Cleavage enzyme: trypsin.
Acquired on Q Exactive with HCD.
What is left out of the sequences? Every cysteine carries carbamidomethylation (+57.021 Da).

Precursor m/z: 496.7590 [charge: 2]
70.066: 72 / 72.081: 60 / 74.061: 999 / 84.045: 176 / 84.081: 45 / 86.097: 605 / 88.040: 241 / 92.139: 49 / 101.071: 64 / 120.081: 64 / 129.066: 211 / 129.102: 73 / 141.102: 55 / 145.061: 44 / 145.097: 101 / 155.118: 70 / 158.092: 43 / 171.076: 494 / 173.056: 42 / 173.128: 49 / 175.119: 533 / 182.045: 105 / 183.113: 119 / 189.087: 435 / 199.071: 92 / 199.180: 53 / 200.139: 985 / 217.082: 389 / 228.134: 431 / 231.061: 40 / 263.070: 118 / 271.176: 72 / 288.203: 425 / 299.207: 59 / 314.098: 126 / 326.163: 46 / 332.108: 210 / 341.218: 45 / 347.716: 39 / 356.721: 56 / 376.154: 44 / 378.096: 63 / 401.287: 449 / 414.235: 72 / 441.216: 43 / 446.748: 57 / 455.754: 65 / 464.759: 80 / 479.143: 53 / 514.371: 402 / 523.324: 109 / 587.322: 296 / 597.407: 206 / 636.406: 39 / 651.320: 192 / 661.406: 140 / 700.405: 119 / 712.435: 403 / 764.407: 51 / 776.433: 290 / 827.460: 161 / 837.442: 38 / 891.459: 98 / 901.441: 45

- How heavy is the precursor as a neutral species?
  991.503 Da; that is (m/z − 1.00728) times 2.

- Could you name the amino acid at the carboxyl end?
  Arginine, R.

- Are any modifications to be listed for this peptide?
  Yes. Mods: oxidation on M4.

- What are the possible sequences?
  1) TDDM(+15.99)LIIR (prob. 0.99)

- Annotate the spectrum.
  175.119 (y(1) +R), 288.203 (y(2) +I), 401.287 (y(3) +I), 514.371 (y(4) +L), 661.406 (y(5) +M(+15.99)), 776.433 (y(6) +D), 891.459 (y(7) +D), 217.082 (b(2) +TD), 332.108 (b(3) +D), 479.143 (b(4) +M(+15.99)), 158.092 (y(1)-NH3), 271.176 (y(2)-NH3), 597.407 (y(5)-CH4SO), 712.435 (y(6)-CH4SO), 827.460 (y(7)-CH4SO), 199.071 (b(2)-H2O), 314.098 (b(3)-H2O), 74.061 (a(1)), 189.087 (a(2)), 464.759 (prec-CH4SO++), 231.061 (internal DD), 263.070 (internal DM(+15.99)), 376.154 (internal DM(+15.99)L), 378.096 (internal DDM(+15.99)), 86.097 (immonium L/I), 88.040 (immonium D)